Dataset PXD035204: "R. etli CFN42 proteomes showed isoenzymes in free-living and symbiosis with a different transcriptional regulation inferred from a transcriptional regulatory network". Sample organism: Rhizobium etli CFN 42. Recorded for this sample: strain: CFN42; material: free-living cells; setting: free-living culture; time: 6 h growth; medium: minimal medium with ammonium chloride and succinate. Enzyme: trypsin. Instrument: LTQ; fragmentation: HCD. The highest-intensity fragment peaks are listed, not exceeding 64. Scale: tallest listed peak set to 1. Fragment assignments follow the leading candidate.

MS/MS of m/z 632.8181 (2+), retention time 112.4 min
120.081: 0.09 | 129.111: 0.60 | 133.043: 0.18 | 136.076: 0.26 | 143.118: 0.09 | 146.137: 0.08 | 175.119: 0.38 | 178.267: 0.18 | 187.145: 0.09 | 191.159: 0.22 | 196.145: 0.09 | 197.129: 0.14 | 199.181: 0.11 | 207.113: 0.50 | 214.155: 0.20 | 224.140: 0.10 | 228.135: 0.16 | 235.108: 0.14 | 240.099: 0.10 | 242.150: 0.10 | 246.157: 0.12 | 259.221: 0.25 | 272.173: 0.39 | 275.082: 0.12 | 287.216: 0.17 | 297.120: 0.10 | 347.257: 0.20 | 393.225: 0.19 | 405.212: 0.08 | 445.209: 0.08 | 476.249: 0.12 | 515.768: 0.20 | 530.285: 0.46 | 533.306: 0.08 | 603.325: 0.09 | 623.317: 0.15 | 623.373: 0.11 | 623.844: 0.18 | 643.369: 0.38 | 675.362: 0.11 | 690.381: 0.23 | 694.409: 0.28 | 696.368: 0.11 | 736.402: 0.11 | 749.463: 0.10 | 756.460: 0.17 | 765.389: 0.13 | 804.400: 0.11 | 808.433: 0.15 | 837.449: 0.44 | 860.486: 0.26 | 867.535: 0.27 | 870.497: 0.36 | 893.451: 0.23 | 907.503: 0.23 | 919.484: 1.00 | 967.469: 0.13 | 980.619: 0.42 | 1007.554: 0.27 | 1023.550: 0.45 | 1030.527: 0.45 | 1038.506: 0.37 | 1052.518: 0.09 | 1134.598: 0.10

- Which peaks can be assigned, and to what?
  120.081: F immonium
133.043: C(cam) immonium
175.119: y(1)
207.113: a(2)
235.108: b(2)
246.157: y(2)
393.225: y(3)
515.768: y(8)++
530.285: y(4)
643.369: y(5)
756.460: y(6)
870.497: y(7)
1030.527: y(8)

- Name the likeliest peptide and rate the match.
    SFC[+57.0215]NLLHFAR | firm

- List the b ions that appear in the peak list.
  b2.

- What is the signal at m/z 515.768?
  The ion at m/z 515.768 is y(8)++, corresponding to the last 8 residues (CNLLHFAR), charge 2+.

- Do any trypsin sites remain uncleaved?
  Zero.